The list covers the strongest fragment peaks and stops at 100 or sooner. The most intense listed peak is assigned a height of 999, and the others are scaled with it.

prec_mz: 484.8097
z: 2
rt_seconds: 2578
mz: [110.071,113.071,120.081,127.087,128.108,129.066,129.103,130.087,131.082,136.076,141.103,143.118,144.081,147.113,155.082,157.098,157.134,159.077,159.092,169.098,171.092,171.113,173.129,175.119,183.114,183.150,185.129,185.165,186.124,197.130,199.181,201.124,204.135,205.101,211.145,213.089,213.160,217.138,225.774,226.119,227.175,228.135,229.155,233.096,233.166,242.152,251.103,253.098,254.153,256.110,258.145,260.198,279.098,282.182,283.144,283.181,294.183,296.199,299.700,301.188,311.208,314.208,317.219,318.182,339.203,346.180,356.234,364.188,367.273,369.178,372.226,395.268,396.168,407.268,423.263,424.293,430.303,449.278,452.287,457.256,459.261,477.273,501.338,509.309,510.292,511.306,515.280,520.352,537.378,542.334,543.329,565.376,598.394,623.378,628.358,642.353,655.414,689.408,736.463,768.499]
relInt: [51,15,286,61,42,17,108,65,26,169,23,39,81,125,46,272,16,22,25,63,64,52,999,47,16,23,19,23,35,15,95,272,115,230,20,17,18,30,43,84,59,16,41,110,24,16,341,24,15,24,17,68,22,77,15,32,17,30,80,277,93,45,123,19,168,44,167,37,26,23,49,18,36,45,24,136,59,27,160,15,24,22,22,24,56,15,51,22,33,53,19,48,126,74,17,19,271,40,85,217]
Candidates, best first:
1. SIIGPALIGK, 0.99
Chemical formula: C45H81N11O12 | Theoretical neutral mass: 967.6066 Da | Error: -1.8 ppm | Share of listed intensity explained: 42% | Bonds covered: 8 of 9 | Peptide ends: one end was not made by the enzyme
Interpreted peaks:
y1	147.113
y2	204.135
y3	317.219
y4	430.303
y5	501.338
y6	598.394
y6++	299.700
y7	655.414
y8	768.499
b2	201.124
b3	314.208
y1-H2O	129.103
y1-NH3	130.087
y2-H2O	186.124
b2-H2O	183.114
b3-H2O	296.199
a2	173.129
internal-GPA	226.119
internal-PAL	282.182
internal-IGPA	339.203
internal-PALI	395.268
internal-PALIG	452.287

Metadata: Peptides were produced with trypsin as the protease. Which fragmentation method? HCD.